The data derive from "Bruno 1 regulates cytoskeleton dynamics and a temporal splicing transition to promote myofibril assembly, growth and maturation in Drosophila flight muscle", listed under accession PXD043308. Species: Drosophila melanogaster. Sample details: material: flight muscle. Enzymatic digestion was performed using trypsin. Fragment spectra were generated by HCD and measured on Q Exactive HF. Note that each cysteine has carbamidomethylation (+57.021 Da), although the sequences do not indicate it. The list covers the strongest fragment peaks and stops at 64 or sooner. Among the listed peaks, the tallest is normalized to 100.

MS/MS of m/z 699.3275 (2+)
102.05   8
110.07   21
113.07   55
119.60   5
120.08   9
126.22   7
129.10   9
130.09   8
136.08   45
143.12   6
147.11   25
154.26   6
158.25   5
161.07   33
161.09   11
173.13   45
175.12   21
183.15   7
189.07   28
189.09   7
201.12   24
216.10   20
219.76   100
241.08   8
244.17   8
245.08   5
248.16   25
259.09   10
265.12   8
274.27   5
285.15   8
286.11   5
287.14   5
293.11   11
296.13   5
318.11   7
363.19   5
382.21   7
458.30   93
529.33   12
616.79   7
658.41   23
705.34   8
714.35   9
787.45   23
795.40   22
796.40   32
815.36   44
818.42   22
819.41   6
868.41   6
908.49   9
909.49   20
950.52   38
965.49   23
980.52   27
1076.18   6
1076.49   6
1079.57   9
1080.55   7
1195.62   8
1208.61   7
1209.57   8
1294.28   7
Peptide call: TSDEFLNDLSEK
Estimated confidence: 90%
Also possible: none in contention
Modifications: none
Elemental formula: C59H92N14O25
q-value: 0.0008
Protein match: Muscle-specific protein 300 kDa (Msp300, M9MRD1)
Position in protein: 5924-5935
Neutral mass: 1396.640 Da
Residues whose order the peaks leave open: T1-S2, D3-E4, N7-L9, S10-E11
Peaks accounted for:
- 102.05: immonium E
- 120.08: immonium F
- 129.10: y1-H2O
- 130.09: y1-NH3
- 147.11: y1
- 161.09: a2
- 189.09: b2
- 286.11: b3-H2O
- 363.19: y3
- 705.34: y6
- 818.42: y7
- 965.49: y8
- 1209.57: y10
Probably co-isolated: GMEEYESLPLTK (2+, m/z 698.84): b2 189.07, y2 248.16, b3 318.11, y4 458.30, y6 658.41, y7 787.45, y8 950.52, y10 1208.61